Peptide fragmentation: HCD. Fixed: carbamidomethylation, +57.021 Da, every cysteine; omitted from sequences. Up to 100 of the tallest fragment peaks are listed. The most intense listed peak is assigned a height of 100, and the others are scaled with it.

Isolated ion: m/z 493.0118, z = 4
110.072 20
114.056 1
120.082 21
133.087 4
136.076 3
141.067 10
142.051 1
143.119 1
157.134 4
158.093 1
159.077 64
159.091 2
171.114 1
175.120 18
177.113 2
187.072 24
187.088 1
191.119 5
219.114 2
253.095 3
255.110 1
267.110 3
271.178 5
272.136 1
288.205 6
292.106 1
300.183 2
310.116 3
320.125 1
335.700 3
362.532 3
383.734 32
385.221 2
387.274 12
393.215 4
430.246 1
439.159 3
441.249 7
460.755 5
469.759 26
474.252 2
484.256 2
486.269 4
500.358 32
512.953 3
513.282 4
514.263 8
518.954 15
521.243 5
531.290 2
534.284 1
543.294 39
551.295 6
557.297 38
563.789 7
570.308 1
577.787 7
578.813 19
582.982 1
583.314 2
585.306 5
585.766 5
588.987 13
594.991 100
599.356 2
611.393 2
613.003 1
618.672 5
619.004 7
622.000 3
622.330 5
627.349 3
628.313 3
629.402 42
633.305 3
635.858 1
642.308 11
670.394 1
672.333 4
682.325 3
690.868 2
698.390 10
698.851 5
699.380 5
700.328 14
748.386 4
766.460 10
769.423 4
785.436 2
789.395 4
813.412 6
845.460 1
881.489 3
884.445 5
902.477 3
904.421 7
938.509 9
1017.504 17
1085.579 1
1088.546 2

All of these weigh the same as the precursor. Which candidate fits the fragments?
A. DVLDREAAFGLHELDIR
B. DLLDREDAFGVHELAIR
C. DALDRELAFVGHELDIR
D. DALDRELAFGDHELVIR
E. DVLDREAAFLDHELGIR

Best fit: D

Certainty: 0.99
Interpreted peaks: 594.99: y15^3+, 159.08: a2, 629.40: y5, 543.29: y9^2+, 557.30: y14^3+, 500.36: y4, 383.73: y6^2+, 469.76: y8^2+, 187.07: b2, 120.08: F immonium, 110.07: H immonium, 578.81: y10^2+, 175.12: y1, 518.95: y13^3+, 700.33: b6, 387.27: y3, 766.46: y6, 938.51: y8, 514.26: int. LDRE, 619.00: y16^3+ M+1, 441.25: y7^2+, 288.21: y2, 813.41: b7, 884.45: b8, 191.12: int. AF-CO, 271.18: y2-NH3, 460.76: y8-H2O^2+, 618.67: y16^3+, 672.33: a6, 682.33: b6-H2O, 253.10: int. DH, 362.53: y9^3+, 310.12: int. GDH, 881.49: y7, 439.16: int. GDHE, 267.11: int. HE, 611.39: y5-H2O, 219.11: int. AF, 690.87: y12-H2O^2+, 385.22: int. LDR, 1088.55: b10, 320.13: int. FGD, 158.09: y1-NH3, 272.14: int. DR, 1085.58: y9, 534.28: y9-H2O^2+